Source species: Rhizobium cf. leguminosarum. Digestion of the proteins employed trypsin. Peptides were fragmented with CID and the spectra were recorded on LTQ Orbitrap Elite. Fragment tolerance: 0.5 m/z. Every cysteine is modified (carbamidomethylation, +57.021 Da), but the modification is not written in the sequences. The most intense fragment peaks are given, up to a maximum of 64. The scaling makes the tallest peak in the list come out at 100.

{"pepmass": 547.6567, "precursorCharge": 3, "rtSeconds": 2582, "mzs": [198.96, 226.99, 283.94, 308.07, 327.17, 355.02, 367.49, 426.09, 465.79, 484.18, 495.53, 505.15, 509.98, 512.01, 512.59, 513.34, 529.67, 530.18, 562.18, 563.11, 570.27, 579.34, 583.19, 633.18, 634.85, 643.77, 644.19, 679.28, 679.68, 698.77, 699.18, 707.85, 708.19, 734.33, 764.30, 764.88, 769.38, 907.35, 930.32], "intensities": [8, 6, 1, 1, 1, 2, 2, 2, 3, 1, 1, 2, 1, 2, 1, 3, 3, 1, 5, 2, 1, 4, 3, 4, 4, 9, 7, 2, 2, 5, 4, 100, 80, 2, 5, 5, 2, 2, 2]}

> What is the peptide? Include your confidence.
- LLGAEVKPVTAGSGTLK - very strong, 99%

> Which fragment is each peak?
a_2	198.96
b_2	226.99
b_4	355.02
y_10^2	465.79
b_5	484.18
y_11^2	529.67
y_6	562.18
y_6 iso1	563.11
y_12^2	579.34
b_6	583.19
y_7	633.18
y_13-18^2	634.85
y_13^2	643.77
y_14^2	679.28
y_15-18^2	698.77
y_15^2	707.85
y_8	734.33
y_16^2	764.30